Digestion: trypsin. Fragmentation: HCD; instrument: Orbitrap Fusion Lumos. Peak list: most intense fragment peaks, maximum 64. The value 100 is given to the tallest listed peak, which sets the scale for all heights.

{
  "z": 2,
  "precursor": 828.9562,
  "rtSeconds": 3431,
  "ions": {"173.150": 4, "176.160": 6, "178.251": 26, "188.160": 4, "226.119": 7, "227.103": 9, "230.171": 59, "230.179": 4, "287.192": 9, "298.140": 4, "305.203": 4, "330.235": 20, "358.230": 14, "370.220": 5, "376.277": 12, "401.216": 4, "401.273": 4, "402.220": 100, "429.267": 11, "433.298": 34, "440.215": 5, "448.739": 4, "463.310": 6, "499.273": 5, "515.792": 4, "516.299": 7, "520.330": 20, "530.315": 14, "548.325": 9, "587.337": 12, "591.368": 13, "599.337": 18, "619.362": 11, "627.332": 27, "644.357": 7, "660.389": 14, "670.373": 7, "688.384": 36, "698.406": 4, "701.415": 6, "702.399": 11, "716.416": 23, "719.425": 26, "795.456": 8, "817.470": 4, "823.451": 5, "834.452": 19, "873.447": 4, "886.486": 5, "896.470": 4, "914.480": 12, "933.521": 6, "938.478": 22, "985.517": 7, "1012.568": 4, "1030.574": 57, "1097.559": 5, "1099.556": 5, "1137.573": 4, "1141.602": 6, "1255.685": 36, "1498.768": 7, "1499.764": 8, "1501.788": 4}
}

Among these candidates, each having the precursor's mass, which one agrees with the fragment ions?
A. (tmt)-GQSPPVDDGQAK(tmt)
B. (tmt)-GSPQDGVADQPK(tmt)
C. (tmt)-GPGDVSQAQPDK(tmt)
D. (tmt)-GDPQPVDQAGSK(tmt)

Chosen: D ((tmt)-GDPQPVDQAGSK(tmt)). b and y ions matched: 4 for A, 4 for B, 3 for C and 17 for D.

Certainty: secure, 99%
Assigned peaks:
* 226.119 = internal-PQ
* 230.171 = intact tag
* 287.192 = b(1)+
* 376.277 = y(1)+
* 402.220 = b(2)+
* 440.215 = internal-QPVD
* 463.310 = y(2)+
* 499.273 = b(3)+
* 515.792 = y(8)++
* 520.330 = y(3)+
* 591.368 = y(4)+
* 599.337 = a(4)+
* 627.332 = b(4)+
* 701.415 = y(5)-H2O+
* 702.399 = y(5)-NH3+
* 719.425 = y(5)+
* 795.456 = a(6)+
* 823.451 = b(6)+
* 834.452 = y(6)+
* 933.521 = y(7)+
* 938.478 = b(7)+
* 1012.568 = y(8)-H2O+
* 1030.574 = y(8)+
* 1137.573 = b(9)+
* 1141.602 = y(9)-NH3+
* 1255.685 = y(10)+